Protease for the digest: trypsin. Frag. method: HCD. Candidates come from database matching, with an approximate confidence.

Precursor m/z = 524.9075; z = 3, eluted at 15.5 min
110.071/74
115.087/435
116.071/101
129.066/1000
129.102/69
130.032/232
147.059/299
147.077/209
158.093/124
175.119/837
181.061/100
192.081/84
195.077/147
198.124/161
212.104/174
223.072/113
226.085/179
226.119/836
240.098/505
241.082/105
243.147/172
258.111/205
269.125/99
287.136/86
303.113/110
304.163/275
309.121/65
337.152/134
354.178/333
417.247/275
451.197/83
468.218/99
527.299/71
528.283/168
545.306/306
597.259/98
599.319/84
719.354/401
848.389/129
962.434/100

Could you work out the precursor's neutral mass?
Neutral mass: 1571.701 Da; formula: (m/z − 1.00728) × 3.

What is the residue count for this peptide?
Number of residues: 12.

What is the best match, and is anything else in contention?
EQPQQNEC(pam)QLER (fairly high)

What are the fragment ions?
| m/z | ion |
|---|---|
| 175.119 | y1 |
| 304.163 | y2 |
| 417.247 | y3 |
| 545.306 | y4 |
| 719.354 | y5 |
| 848.389 | y6 |
| 962.434 | y7 |
| 258.111 | b2 |
| 158.093 | y1-NH3 |
| 287.136 | y2-NH3 |
| 527.299 | y4-H2O |
| 528.283 | y4-NH3 |
| 240.098 | b2-H2O |
| 241.082 | b2-NH3 |
| 337.152 | b3-H2O |
| 198.124 | internal QP-CO |
| 226.119 | internal QP |
| 303.113 | internal C(pam)Q |
| 354.178 | internal QPQ |
| 468.218 | internal PQQN |

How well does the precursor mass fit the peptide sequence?
That is an error of +0.5 ppm, since the calculated m/z is 524.9072.

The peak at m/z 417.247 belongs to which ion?
Ion: y3. m/z: 417.247. Corresponds to the last 3 residues (LER), charge 1+.

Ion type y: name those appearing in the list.
y1, y2, y3, y4, y5, y6 and y7.

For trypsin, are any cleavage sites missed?
No missed sites.